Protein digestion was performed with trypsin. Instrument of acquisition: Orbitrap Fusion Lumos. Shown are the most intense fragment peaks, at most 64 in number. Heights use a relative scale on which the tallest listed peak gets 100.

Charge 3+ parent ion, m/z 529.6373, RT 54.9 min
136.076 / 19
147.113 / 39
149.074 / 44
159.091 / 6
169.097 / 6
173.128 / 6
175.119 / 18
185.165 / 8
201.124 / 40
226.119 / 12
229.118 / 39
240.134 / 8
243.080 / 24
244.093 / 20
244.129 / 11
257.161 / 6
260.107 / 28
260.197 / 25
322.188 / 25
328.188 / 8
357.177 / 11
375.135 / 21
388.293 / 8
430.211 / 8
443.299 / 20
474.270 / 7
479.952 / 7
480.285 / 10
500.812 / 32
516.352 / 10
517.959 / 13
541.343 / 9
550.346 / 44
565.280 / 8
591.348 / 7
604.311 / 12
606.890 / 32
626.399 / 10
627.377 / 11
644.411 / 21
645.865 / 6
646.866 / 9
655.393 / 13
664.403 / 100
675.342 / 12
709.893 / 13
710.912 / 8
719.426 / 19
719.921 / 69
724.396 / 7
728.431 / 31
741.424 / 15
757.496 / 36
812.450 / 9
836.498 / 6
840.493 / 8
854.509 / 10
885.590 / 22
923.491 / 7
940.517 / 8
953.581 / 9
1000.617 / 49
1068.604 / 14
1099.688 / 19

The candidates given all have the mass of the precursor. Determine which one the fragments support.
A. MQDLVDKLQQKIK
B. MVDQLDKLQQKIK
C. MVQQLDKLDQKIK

MQDLVDKLQQKIK, labeled A. A count of matched b and y ions gives 17 for A, 11 for B and 5 for C.

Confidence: 0.99
Explained peaks: 147.113 y1 +K | 260.197 y2 +I | 388.293 y3 +K | 516.352 y4 +Q | 644.411 y5 +Q | 757.496 y6 +L | 885.590 y7 +K | 443.299 y7 2+ | 1000.617 y8 +D | 500.812 y8 2+ | 1099.688 y9 +V | 550.346 y9 2+ | 606.890 y10 2+ +L | 664.403 y11 2+ +D | 728.431 y12 2+ +Q | 260.107 b2 +MQ | 375.135 b3 +D | 541.343 y9-H2O 2+ | 655.393 y11-H2O 2+ | 719.426 y12-H2O 2+ | 719.921 y12-NH3 2+ | 243.080 b2-NH3 | 201.124 internal-DL-CO | 229.118 internal-DL | 244.093 internal-QD | 244.129 internal-DK | 257.161 internal-QK | 328.188 internal-DLV | 357.177 internal-QDL